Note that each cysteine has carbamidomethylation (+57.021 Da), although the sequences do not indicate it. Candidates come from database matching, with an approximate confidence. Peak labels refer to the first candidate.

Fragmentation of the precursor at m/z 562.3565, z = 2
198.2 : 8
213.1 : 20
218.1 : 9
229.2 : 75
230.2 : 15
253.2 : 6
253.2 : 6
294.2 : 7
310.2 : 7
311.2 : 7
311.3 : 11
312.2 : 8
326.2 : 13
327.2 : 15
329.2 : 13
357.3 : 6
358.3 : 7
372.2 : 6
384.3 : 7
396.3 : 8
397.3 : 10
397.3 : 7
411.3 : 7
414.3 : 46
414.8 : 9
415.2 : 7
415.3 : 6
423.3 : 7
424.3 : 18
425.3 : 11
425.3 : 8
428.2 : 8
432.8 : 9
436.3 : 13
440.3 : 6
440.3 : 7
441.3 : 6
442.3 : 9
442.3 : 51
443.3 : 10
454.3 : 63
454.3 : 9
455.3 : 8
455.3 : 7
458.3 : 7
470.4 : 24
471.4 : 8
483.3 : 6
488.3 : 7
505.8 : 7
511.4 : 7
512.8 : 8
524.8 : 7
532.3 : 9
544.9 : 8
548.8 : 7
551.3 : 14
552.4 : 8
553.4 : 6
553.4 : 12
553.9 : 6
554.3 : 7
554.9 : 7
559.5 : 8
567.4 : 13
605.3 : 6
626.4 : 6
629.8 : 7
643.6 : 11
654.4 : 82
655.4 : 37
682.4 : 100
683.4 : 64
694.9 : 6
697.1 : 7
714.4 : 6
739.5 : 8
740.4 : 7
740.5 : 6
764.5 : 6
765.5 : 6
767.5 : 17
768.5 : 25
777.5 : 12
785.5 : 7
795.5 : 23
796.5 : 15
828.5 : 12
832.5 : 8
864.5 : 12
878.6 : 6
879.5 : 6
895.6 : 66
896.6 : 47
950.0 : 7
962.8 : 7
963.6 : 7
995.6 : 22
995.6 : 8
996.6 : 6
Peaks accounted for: y2 229.2 | y3 357.3 | y4 470.4 | y6 682.4 | y7 795.5 | y9 995.6 | b3 329.2 | b4 442.3 | b6 654.4 | b7 767.5 | b8 895.6 | y5-H2O 567.4 | y7-H2O 777.5 | b2-H2O 198.2 | b3-H2O 311.3 | b4-H2O 424.3 | b8-NH3 878.6 | a4 414.3 | a5 511.4 | a6 626.4 | a7 739.5 | p-H2O++ 553.4 | b4 13C 443.3 | y4 13C 471.4 | b6 13C 655.4 | y7 13C 796.5 | b8 13C 896.6
Leading candidate: KSLIPDIKPL
ID confidence: almost certain, 99%
Modifications: none
Monoisotopic mass: 1122.7012 Da
Mass error: -2.5 ppm
Neutral mass: 1122.698 Da
Order not shown by the fragments: S2-L3, P5-D6, P9-L10

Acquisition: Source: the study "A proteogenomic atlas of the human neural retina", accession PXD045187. Organism: Homo sapiens. Sample details: material: neural retina; clinical group: healthy (no visual impairment). Proteins were subjected to digestion with chymotrypsin. Measurements were performed with timsTOF Pro 2 as the instrument. Expect fragment mass errors of up to 0.5 m/z.